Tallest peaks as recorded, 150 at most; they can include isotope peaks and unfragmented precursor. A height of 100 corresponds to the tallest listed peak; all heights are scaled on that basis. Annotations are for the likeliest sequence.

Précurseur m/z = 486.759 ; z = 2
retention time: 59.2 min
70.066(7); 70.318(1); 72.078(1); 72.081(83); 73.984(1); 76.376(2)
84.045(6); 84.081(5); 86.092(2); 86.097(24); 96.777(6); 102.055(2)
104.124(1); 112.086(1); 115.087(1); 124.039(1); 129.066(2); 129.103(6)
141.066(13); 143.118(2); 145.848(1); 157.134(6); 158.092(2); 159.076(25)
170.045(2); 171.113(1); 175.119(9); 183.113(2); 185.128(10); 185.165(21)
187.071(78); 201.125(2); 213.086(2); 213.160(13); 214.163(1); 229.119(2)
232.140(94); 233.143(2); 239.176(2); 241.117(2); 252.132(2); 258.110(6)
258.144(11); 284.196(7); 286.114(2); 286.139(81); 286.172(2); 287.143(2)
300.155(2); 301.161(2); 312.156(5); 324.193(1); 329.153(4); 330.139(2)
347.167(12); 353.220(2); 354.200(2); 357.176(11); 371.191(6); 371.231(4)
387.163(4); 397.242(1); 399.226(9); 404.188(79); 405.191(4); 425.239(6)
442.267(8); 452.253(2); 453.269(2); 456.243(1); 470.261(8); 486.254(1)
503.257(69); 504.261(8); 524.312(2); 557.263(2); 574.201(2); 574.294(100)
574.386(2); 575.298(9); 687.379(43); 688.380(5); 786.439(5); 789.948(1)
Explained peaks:
574.29: y5+
72.08: immonium V
286.14: b3+
187.07: b2+
687.38: y6+
159.08: a2+
86.10: immonium L/I
185.17: int(VL-CO)
213.16: int(VL)
258.14: a3+
175.12: y1+
575.30: y5+ isotope
399.23: b4+
284.20: int(AVL)
70.07: immonium P
688.38: y6+ isotope
786.44: y7+
371.23: a4+
287.14: b3+ isotope
158.09: y1-NH3+
557.26: y5-NH3+
143.12: int(AV-CO)
171.11: int(AV)
214.16: int(VL) isotope
112.09: immonium R-NH3
Likeliest peptide: DAVLTSPNR (70%); none of these (30%)
Precursor neutral mass: 971.503 Da

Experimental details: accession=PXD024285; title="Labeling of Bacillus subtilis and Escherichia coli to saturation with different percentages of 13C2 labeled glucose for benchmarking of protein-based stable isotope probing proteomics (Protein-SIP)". Species listed for the study: Escherichia coli and Bacillus subtilis subsp. subtilis 6051-HGW. Benchmark for protein-based stable isotope probing: Escherichia coli and Bacillus subtilis pure cultures were grown to saturation labeling with glucose in which 0 to 10% was replaced by single-carbon labeled 13C2 glucose (eight levels, triplicate cultures). Proteomes were measured to test algorithms estimating 13C content of peptides. Conditions of this sample: strain: K12; material: cells; medium: M9 minimal medium with glucose; treatment: glucose-2-13C labeling; dose: 0% 13C2 glucose (natural abundance). The protease here was trypsin. The peptide ions were fragmented by HCD; the mass spectrometer was Q Exactive Plus.